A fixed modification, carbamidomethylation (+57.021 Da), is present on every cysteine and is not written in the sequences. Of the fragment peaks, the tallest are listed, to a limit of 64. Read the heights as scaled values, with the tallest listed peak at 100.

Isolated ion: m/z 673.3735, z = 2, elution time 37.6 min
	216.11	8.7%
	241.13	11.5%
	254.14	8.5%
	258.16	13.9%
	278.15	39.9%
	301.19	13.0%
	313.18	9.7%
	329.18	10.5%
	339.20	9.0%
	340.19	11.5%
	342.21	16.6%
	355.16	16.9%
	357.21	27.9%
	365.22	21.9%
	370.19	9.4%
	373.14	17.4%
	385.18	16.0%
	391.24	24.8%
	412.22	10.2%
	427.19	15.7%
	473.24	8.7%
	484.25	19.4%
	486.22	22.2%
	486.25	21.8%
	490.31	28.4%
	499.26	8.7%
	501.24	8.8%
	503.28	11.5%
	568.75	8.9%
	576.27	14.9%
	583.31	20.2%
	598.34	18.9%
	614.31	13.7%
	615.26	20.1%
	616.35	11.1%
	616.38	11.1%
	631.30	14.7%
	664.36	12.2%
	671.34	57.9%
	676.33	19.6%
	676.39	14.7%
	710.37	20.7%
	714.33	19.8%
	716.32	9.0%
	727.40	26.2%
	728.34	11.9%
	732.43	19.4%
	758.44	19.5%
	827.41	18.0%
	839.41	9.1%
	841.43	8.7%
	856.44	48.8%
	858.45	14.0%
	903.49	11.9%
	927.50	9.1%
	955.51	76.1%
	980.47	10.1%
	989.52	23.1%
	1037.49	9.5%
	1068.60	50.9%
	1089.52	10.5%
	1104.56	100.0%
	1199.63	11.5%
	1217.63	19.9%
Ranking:
  KIDEQIEVIMK (99%)
PTMs: none
Monoisotopic mass: 1344.7323 Da
Intensity explained: 50%
Residues whose order the peaks leave open: none
Peak labels: 278.15 -> y2 | 339.20 -> b3-18 | 340.19 -> b3-17 | 357.21 -> b3 | 373.14 -> internal-DEQ | 391.24 -> y3 | 473.24 -> internal-EVIM | 486.25 -> b4 | 490.31 -> y4 | 614.31 -> b5 | 664.36 -> prec-18(2+) | 710.37 -> b6-17 | 727.40 -> b6 | 732.43 -> y6 | 839.41 -> b7-17 | 856.44 -> b7 | 955.51 -> b8 | 989.52 -> y8 | 1068.60 -> b9 | 1104.56 -> y9 | 1199.63 -> b10 | 1217.63 -> y10

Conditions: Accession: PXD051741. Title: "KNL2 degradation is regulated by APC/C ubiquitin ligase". organism=Arabidopsis thaliana. Conditions of this sample: extract: IgG bead affinity purification, in-gel tryptic digest. Protein cleavage by trypsin. For these measurements the instrument was maXis.